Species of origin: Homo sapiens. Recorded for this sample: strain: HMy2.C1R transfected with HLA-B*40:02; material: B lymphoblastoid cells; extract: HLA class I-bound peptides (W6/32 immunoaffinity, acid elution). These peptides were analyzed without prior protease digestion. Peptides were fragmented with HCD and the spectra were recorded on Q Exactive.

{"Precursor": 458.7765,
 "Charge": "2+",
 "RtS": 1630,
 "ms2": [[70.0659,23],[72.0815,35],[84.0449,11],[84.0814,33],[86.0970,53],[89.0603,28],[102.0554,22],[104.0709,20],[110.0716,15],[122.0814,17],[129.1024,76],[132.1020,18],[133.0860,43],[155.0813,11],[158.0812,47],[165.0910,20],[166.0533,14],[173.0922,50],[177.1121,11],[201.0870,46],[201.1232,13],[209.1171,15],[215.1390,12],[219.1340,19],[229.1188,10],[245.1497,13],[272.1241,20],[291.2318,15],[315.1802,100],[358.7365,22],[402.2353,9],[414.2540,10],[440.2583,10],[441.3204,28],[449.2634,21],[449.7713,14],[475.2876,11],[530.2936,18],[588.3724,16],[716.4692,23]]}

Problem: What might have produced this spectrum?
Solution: AEKLKQSL
Confidence: firm, 98%

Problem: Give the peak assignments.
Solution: imm E-H2O = 84.0449; imm K-NH3 = 84.0814; imm L/I = 86.0970; imm E = 102.0554; y1 = 132.1020; a2 = 173.0922; b2 = 201.0870; y2-H2O = 201.1232; y2 = 219.1340; y6 2+ = 358.7365; y7-H2O 2+ = 414.2540; prec-H2O 2+ = 449.7713; y4 = 475.2876; y5 = 588.3724; y6 = 716.4692